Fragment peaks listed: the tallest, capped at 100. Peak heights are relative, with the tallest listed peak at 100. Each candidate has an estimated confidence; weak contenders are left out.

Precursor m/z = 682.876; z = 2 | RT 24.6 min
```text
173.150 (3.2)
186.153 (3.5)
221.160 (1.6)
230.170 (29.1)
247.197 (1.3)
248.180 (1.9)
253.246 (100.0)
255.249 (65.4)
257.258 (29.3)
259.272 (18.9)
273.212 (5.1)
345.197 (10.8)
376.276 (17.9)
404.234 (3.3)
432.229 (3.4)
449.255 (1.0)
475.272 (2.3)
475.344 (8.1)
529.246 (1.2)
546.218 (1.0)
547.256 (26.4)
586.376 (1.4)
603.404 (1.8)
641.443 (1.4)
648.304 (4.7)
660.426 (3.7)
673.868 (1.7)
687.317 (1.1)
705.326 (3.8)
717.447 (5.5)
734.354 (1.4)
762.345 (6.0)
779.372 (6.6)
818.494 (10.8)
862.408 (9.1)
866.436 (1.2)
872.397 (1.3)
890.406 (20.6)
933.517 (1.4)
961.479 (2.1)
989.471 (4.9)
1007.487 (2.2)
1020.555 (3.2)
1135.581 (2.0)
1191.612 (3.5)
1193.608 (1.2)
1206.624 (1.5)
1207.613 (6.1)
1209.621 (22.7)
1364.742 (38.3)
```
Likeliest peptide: [TMT6plex]-DSDTGGQVK[TMT6plex] (secure)
Chemical formula: C51[13C]8H99N13[15N]2O21
Backbone bonds with an ion: 8 of 8
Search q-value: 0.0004
Protein: Sucrose-phosphate synthase (KIW84_041248, A0A9D4X7K4)
Species: Pisum sativum
Order not fixed by the main ion series: none
Matched peaks:
| m/z | ion |
|---|---|
| 376.276 | y1 +K[TMT6plex] |
| 475.344 | y2 +V |
| 603.404 | y3 +Q |
| 660.426 | y4 +G |
| 717.447 | y5 +G |
| 818.494 | y6 +T |
| 933.517 | y7 +D |
| 1020.555 | y8 +S |
| 345.197 | b1 +[TMT6plex]-D |
| 432.229 | b2 +S |
| 547.256 | b3 +D |
| 648.304 | b4 +T |
| 705.326 | b5 +G |
| 762.345 | b6 +G |
| 890.406 | b7 +Q |
| 989.471 | b8 +V |
| 586.376 | y3-17 |
| 529.246 | b3-18 |
| 687.317 | b5-18 |
| 872.397 | b7-18 |
| 404.234 | a2 |
| 734.354 | a6 |
| 862.408 | a7 |
| 961.479 | a8 |
| 673.868 | p-18^2 |
| 1364.742 | p |
| 230.170 | tag ion |

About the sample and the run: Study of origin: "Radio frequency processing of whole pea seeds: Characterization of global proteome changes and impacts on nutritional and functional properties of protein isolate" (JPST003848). The sample was obtained from Lathyrus oleraceus subsp. oleraceus. Conditions of this sample: material: seed protein isolate. Enzymatic digestion was performed using trypsin. MS used: Q Exactive.